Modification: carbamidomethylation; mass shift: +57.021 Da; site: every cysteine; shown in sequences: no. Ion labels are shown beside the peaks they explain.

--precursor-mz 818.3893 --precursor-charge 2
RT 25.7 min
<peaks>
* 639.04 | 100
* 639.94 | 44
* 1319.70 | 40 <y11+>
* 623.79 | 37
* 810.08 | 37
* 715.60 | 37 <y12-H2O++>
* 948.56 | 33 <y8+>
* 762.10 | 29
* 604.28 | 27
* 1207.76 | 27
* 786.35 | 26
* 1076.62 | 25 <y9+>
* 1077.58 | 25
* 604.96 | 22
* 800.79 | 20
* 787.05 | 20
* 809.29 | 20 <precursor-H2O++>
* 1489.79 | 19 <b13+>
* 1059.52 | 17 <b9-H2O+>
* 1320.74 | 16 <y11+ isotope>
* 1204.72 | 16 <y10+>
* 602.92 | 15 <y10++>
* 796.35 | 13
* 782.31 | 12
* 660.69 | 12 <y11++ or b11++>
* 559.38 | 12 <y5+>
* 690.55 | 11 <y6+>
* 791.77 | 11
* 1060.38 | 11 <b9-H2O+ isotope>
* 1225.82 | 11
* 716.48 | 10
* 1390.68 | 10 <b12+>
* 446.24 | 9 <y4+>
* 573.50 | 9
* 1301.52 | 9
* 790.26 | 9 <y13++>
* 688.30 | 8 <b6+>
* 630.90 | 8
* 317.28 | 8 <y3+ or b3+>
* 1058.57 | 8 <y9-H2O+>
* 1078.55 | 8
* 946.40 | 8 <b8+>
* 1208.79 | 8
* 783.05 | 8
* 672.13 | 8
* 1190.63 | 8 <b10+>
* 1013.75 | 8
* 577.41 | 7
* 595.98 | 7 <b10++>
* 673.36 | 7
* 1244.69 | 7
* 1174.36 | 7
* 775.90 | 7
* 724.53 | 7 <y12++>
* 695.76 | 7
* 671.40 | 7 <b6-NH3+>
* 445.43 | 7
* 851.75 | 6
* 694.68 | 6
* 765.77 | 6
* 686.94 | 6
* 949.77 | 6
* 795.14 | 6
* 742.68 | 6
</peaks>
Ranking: {"GMQDKQEEMLEAVK": "high"}
Mods: none
Elemental formula: C67H114N18O25S2
Theoretical neutral mass: 1634.7644 Da
Error: -0.2 ppm
Explained intensity: 37%
Bonds covered: 11 of 13
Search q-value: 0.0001
Source protein: Carbon monoxide dehydrogenase (acsE, A0A0U3EME7)
Precursor neutral mass: 1634.764 Da
Residues whose order the peaks leave open: E11-A12

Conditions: Biological source: Eubacterium limosum. Digestion of the proteins employed trypsin. The peptides were measured on Orbitrap Fusion. Low-resolution MS/MS; allow 0.5 m/z on fragment masses.